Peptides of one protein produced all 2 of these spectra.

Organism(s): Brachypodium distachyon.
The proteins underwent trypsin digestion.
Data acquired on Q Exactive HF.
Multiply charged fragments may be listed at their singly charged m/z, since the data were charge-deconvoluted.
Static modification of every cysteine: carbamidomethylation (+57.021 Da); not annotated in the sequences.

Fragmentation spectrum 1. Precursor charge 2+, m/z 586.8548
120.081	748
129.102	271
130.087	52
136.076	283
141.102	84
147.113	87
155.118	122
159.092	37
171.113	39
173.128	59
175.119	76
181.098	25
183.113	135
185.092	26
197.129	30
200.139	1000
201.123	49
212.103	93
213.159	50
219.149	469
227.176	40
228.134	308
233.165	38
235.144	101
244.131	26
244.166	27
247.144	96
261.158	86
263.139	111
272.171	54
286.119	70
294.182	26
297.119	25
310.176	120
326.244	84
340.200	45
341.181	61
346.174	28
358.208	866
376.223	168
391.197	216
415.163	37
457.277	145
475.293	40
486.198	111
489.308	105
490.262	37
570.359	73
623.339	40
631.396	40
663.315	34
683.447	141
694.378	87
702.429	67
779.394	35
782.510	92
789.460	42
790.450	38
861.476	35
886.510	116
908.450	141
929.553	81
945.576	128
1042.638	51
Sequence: NIYVILVPNK (99%)
Peaks accounted for:
120.081	748 (?)
129.102	271 (y1-H2O)
130.087	52 (y1-NH3)
136.076	283 (imm Y)
141.102	84 (?)
147.113	87 (y1)
155.118	122 (?)
159.092	37 (?)
171.113	39 (?)
173.128	59 (?)
175.119	76 (?)
181.098	25 (?)
183.113	135 (?)
185.092	26 (?)
197.129	30 (int VP)
200.139	1000 (a2)
201.123	49 (?)
212.103	93 (int PN)
213.159	50 (int VI)
219.149	469 (?)
227.176	40 (int IL)
228.134	308 (b2)
233.165	38 (?)
235.144	101 (int YV-CO)
244.131	26 (y2-NH3)
244.166	27 (?)
247.144	96 (?)
261.158	86 (y2)
263.139	111 (int YV)
272.171	54 (?)
286.119	70 (?)
294.182	26 (?)
297.119	25 (?)
310.176	120 (?)
326.244	84 (int VIL)
340.200	45 (y3-H2O)
341.181	61 (y3-NH3)
346.174	28 (?)
358.208	866 (y3)
376.223	168 (int IYV)
391.197	216 (b3)
415.163	37 (?)
457.277	145 (y4)
475.293	40 (?)
486.198	111 (?)
489.308	105 (int IYVI)
490.262	37 (b4)
570.359	73 (y5)
623.339	40 (?)
631.396	40 (?)
663.315	34 (?)
683.447	141 (y6)
694.378	87 (?)
702.429	67 (?)
779.394	35 (?)
782.510	92 (y7)
789.460	42 (?)
790.450	38 (?)
861.476	35 (?)
886.510	116 (?)
908.450	141 (?)
929.553	81 (?)
945.576	128 (y8)
1042.638	51 (?)

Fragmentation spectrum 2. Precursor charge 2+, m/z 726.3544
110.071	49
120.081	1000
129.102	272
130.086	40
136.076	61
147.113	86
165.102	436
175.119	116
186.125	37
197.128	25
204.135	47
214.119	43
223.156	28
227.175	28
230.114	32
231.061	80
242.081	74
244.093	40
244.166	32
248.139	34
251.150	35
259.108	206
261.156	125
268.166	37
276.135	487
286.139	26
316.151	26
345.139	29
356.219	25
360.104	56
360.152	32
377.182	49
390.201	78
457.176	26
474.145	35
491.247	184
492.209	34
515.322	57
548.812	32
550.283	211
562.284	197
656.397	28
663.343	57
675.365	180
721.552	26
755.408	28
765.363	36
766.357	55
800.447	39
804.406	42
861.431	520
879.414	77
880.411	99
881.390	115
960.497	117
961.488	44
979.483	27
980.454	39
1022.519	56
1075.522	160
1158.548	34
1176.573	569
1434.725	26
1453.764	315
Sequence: FQTDVGELATEGGK (99%)
Peaks accounted for:
110.071	49 (?)
120.081	1000 (imm F)
129.102	272 (y1-H2O)
130.086	40 (y1-NH3)
136.076	61 (?)
147.113	86 (y1)
165.102	436 (?)
175.119	116 (?)
186.125	37 (y2-H2O)
197.128	25 (?)
204.135	47 (y2)
214.119	43 (?)
223.156	28 (?)
227.175	28 (?)
230.114	32 (int QT)
231.061	80 (?)
242.081	74 (?)
244.093	40 (int EGG)
244.166	32 (?)
248.139	34 (a2)
251.150	35 (?)
259.108	206 (b2-NH3)
261.156	125 (y3)
268.166	37 (?)
276.135	487 (b2)
286.139	26 (int VGE)
316.151	26 (int TDV)
345.139	29 (int QTD)
356.219	25 (?)
360.104	56 (?)
360.152	32 (b3-NH3)
377.182	49 (b3)
390.201	78 (y4)
457.176	26 (?)
474.145	35 (?)
491.247	184 (y5)
492.209	34 (b4)
515.322	57 (?)
548.812	32 (?)
550.283	211 (?)
562.284	197 (y6)
656.397	28 (?)
663.343	57 (?)
675.365	180 (y7)
721.552	26 (?)
755.408	28 (?)
765.363	36 (?)
766.357	55 (?)
800.447	39 (?)
804.406	42 (y8)
861.431	520 (y9)
879.414	77 (?)
880.411	99 (?)
881.390	115 (?)
960.497	117 (y10)
961.488	44 (?)
979.483	27 (?)
980.454	39 (?)
1022.519	56 (?)
1075.522	160 (y11)
1158.548	34 (?)
1176.573	569 (y12)
1434.725	26 (?)
1453.764	315 (?)

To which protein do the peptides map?
Translation initiation factor IF-3 (LOC100826551, I1IDE7).

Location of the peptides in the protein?
FQTDVGELATEGGK (227-240), NIYVILVPNK (246-255).

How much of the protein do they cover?
The peptides include 24 of the 321 residues of the protein (7%).